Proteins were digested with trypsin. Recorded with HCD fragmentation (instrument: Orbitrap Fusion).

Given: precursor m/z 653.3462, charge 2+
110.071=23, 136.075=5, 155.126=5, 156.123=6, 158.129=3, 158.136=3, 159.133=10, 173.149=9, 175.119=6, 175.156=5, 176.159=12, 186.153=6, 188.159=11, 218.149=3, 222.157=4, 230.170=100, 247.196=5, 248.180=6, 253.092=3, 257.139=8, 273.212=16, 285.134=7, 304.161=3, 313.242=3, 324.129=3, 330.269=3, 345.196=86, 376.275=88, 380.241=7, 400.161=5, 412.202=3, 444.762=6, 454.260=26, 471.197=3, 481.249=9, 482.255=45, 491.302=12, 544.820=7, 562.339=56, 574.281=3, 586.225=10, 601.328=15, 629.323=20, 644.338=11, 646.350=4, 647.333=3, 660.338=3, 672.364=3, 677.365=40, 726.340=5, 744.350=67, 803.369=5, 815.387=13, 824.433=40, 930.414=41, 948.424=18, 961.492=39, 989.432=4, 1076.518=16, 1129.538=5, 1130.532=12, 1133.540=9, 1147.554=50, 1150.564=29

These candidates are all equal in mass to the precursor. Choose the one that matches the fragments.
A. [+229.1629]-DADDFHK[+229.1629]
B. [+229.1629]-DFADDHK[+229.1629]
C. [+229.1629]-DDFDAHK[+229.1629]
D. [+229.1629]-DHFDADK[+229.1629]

D fits best.

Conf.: 0.99
What each peak is: H immonium 110.071 | whole tag 230.170 | int. HF-CO 257.139 | int. HF 285.134 | b(1) 345.196 | y(1) 376.275 | int. HFD 400.161 | a(2) 454.260 | int. HFDA 471.197 | y(6) 2+ 481.249 | b(2) 482.255 | y(2) 491.302 | y(3) 562.339 | a(3) 601.328 | b(3) 629.323 | p-H2O 2+ 644.338 | y(4)-NH3 660.338 | y(4) 677.365 | b(4)-H2O 726.340 | b(4) 744.350 | b(5) 815.387 | y(5) 824.433 | b(6) 930.414 | y(6) 961.492